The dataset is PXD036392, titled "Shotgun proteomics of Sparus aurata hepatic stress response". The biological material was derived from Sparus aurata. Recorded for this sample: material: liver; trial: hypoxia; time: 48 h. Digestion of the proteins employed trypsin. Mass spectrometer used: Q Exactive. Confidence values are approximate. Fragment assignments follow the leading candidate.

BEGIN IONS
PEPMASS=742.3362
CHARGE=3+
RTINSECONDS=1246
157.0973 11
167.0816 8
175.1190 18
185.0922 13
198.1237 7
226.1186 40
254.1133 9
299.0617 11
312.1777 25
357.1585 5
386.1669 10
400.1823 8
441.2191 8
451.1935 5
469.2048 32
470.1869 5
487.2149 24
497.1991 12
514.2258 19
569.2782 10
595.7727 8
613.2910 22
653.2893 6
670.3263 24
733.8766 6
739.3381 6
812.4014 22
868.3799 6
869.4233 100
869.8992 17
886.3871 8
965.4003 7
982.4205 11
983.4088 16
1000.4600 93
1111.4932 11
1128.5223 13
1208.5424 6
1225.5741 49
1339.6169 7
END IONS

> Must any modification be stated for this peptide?
No modification to report.

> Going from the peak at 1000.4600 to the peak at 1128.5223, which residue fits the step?
It works out to 128.0623, which fits glutamine (Q) (residue mass 128.0586).

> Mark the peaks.
| m/z | ion |
|---|---|
| 869.4233 | y8 |
| 1000.4600 | y9 |
| 1225.5741 | y11 |
| 226.1186 | PQ internal |
| 469.2048 | b5-H2O |
| 312.1777 | y2 |
| 670.3263 | y5 |
| 487.2149 | b5 |
| 613.2910 | y11++ |
| 812.4014 | y7 |
| 514.2258 | PSSQN internal |
| 175.1190 | y1 |
| 869.8992 | y16++ |
| 983.4088 | b10-NH3 |
| 1128.5223 | y10 |
| 185.0922 | b2 |
| 982.4205 | b10-H2O |
| 1111.4932 | y10-NH3 |
| 157.0973 | a2 |
| 386.1669 | b4 |
| 569.2782 | y4 |
| 254.1133 | b3-H2O |
| 400.1823 | SNTP internal |
| 886.3871 | b9 |
| 167.0816 | b2-H2O |
| 441.2191 | y3 |
| 198.1237 | PQ-CO internal |
| 1339.6169 | y12 |
| 868.3799 | b9-H2O |
| 653.2893 | b7-H2O |
| 1208.5424 | y11-NH3 |
| 357.1585 | PQM internal |
| 470.1869 | b5-NH3 |

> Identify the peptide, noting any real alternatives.
PSSNTPSSQNPQMGAATQEHR
P(correct): 99%

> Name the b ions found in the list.
b2, b4, b5 and b9.

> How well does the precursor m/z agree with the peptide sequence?
Taking 742.3382 as the calculated m/z, the error equals -2.7 ppm.

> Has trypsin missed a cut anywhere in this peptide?
Missed cleavages: none.